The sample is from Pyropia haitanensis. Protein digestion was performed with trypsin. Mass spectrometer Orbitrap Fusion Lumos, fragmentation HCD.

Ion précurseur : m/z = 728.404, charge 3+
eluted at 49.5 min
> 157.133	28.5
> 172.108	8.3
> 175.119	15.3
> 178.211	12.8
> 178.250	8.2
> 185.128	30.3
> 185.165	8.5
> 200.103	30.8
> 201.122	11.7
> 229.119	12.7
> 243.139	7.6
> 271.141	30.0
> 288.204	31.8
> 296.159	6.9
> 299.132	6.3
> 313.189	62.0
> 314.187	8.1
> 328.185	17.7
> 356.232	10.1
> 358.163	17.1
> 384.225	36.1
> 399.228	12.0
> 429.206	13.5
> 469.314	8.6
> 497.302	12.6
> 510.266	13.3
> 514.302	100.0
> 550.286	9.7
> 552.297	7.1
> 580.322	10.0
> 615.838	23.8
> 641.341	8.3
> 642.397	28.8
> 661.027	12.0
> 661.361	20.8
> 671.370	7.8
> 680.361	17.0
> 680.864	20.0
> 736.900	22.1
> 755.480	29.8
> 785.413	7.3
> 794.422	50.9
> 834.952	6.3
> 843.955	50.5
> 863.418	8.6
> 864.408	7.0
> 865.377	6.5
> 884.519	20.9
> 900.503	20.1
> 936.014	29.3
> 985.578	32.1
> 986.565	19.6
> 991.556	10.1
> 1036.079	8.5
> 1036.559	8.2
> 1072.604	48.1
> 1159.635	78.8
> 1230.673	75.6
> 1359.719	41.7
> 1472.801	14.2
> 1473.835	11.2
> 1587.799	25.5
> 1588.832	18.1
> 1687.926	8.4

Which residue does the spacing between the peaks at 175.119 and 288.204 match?
The match is leucine or isoleucine (L/I): gap 113.085, residue mass 113.084.

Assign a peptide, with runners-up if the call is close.
IAQALVDLEASSTELKPELR (high, 99%)

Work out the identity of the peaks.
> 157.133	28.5 a2
> 172.108	8.3 AQ-CO internal
> 175.119	15.3 y1
> 178.211	12.8 ?
> 178.250	8.2 ?
> 185.128	30.3 b2
> 185.165	8.5 ?
> 200.103	30.8 AQ internal
> 201.122	11.7 DL-CO internal
> 229.119	12.7 DL internal
> 243.139	7.6 ?
> 271.141	30.0 AQA internal
> 288.204	31.8 y2
> 296.159	6.9 b3-NH3
> 299.132	6.3 ?
> 313.189	62.0 b3
> 314.187	8.1 ?
> 328.185	17.7 LVD internal
> 356.232	10.1 a4
> 358.163	17.1 DLE internal
> 384.225	36.1 b4
> 399.228	12.0 ALVD internal
> 429.206	13.5 ?
> 469.314	8.6 a5
> 497.302	12.6 b5
> 510.266	13.3 ?
> 514.302	100.0 y4
> 550.286	9.7 ?
> 552.297	7.1 ?
> 580.322	10.0 y10++
> 615.838	23.8 y11++
> 641.341	8.3 ?
> 642.397	28.8 y5
> 661.027	12.0 ?
> 661.361	20.8 ?
> 671.370	7.8 ?
> 680.361	17.0 y12++
> 680.864	20.0 y12++ iso1
> 736.900	22.1 y13++
> 755.480	29.8 y6
> 785.413	7.3 y14-H2O++
> 794.422	50.9 y14++
> 834.952	6.3 y15-H2O++
> 843.955	50.5 y15++
> 863.418	8.6 ?
> 864.408	7.0 ?
> 865.377	6.5 ?
> 884.519	20.9 y7
> 900.503	20.1 y16++
> 936.014	29.3 y17++
> 985.578	32.1 y8
> 986.565	19.6 ?
> 991.556	10.1 ?
> 1036.079	8.5 ?
> 1036.559	8.2 ?
> 1072.604	48.1 y9
> 1159.635	78.8 y10
> 1230.673	75.6 y11
> 1359.719	41.7 y12
> 1472.801	14.2 y13
> 1473.835	11.2 ?
> 1587.799	25.5 ?
> 1588.832	18.1 ?
> 1687.926	8.4 ?

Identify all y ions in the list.
y1, y2, y4, y5, y6, y7, y8, y9, y10, y11, y12, y13, y14, y15, y16 and y17.

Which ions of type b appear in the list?
b2, b3, b4 and b5.